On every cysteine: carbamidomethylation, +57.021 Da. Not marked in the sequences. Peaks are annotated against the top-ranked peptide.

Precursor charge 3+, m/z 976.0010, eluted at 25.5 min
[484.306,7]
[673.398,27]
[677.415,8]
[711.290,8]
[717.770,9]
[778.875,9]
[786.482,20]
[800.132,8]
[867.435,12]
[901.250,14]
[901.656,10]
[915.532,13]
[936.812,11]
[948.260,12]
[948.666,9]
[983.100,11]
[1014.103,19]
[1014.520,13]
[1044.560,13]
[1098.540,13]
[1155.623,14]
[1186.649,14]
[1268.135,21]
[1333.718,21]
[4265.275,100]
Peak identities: -
Top candidate: not identified
Precursor neutral mass: 2924.981 Da

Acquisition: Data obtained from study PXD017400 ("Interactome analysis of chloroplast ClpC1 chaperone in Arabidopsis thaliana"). The sample comes from Arabidopsis thaliana. Conditions of this sample: material: rosette leaf, StrepTactin affinity eluate. Digestion was done with trypsin. Analysis was carried out on Q Exactive.